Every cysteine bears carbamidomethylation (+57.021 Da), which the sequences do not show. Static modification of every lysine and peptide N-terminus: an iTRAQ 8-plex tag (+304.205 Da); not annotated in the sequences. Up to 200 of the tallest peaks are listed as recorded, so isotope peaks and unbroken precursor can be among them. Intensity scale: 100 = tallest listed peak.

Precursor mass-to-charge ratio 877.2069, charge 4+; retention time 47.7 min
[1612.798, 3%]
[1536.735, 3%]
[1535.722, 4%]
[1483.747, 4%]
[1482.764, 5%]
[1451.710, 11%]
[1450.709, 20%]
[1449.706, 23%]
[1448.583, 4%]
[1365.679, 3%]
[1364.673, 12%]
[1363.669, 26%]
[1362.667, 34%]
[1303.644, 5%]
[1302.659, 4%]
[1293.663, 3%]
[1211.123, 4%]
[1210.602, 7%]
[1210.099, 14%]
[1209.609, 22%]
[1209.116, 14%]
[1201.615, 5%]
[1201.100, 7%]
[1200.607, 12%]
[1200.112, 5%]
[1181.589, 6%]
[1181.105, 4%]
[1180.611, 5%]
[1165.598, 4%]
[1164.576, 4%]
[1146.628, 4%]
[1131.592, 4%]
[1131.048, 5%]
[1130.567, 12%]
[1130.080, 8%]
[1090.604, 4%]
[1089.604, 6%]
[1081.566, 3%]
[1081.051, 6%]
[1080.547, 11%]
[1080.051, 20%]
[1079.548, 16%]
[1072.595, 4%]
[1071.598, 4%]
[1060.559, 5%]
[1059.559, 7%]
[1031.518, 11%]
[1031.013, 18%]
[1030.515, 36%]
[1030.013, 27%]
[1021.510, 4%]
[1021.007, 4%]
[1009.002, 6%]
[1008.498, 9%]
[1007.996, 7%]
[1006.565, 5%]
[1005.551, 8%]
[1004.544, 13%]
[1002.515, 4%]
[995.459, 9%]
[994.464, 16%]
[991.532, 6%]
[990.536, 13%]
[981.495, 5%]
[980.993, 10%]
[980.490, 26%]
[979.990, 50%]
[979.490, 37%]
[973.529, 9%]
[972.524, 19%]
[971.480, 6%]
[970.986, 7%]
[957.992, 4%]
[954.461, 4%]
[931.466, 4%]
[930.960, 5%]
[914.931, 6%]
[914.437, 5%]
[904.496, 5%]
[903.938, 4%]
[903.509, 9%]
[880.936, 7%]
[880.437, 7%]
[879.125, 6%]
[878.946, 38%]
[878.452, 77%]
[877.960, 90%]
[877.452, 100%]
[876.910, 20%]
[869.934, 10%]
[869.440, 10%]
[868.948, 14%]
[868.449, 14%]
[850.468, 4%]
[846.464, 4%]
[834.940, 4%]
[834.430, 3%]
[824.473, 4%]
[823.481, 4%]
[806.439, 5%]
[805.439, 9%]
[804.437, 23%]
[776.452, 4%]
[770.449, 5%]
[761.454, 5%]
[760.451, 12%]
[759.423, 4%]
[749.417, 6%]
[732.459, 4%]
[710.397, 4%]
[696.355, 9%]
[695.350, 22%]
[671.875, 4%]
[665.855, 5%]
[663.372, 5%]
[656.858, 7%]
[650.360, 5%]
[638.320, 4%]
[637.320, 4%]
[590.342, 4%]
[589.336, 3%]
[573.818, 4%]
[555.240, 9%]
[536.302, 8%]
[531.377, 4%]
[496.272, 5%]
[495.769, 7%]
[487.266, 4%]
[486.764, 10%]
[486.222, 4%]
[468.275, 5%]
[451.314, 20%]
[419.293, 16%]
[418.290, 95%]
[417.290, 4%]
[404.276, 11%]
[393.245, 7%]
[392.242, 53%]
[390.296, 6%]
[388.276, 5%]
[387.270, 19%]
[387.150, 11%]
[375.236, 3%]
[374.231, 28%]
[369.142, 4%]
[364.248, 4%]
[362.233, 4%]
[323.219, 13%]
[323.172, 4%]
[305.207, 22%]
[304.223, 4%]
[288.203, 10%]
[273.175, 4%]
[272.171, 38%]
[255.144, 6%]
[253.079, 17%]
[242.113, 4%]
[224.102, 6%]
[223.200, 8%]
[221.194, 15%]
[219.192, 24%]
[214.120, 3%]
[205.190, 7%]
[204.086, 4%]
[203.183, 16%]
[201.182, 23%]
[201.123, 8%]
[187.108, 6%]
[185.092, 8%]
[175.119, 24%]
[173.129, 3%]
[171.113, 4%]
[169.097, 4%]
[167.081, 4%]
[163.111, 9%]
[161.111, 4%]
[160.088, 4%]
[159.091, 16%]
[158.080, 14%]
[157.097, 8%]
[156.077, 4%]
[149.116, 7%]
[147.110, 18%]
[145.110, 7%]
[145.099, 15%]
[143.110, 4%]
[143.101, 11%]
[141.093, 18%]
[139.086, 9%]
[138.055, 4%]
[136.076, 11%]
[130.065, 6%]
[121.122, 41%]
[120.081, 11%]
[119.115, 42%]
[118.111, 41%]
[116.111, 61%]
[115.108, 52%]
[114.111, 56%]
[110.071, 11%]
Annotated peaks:
175.119: y1+
288.203: y2+
387.270: y3+
589.336: y5+
759.423: y7+
846.464: y8+
1004.544: y10+
1303.644: y13+
880.437: y17++
930.960: y18++
979.490: y19++
1030.013: y20++
1079.548: y21++
1130.080: y22++
1180.611: y23++
1209.116: y24++
868.449: y26+++
418.290: b1+
804.437: b5+
903.509: b6+
990.536: b7+
1089.604: b8+
1146.628: b9+
970.986: y19-NH3++
1021.007: y20-H2O++
1200.112: y24-H2O++
1200.607: y24-NH3++
1293.663: y26-NH3++
972.524: b7-H2O+
1071.598: b8-H2O+
390.296: a1+
387.150: int(PSSD)
486.222: int(PSSDV)
159.091: Imm-W
114.111: reporter
115.108: reporter
116.111: reporter
118.111: reporter
119.115: reporter
121.122: reporter
388.276: y3+ isotope
419.293: b1+ isotope
805.439: b5+ isotope
806.439: b5+ 2nd isotope
880.936: y17++ isotope
931.466: y18++ isotope
971.480: y19-NH3++ isotope
973.529: b7-H2O+ isotope
979.990: y19++ isotope
980.490: y19++ 2nd isotope
980.993: y19++ 3rd isotope
991.532: b7+ isotope
1005.551: y10+ isotope
1021.510: y20-H2O++ isotope
1030.515: y20++ isotope
1031.013: y20++ 2nd isotope
1031.518: y20++ 3rd isotope
1072.595: b8-H2O+ isotope
1080.051: y21++ isotope
1080.547: y21++ 2nd isotope
1081.051: y21++ 3rd isotope
1090.604: b8+ isotope
1181.105: y23++ isotope
1201.100: y24-NH3++ isotope
1209.609: y24++ isotope
Assignment: LPSSDVSVGTTVTPTGWGRPSDSASGISDVLR 99%
Modified residues: only the fixed ones
Molecular formula: C143[13C]7H245N42[15N]O53
Calculated mass: 3504.8003 Da
Matched intensity: 42%
Backbone bonds with an ion: 20 of 31
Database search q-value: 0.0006
Measured neutral mass: 3504.798 Da

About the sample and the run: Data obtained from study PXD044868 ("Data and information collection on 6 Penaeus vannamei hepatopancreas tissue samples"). Species sampled: Penaeus vannamei. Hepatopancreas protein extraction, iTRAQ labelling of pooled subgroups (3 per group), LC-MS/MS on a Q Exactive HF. Sample details: material: hepatopancreas; treatment: white spot syndrome virus infection; time: 12 h post infection. Digestion was done with trypsin. Recorded on Q Exactive HF.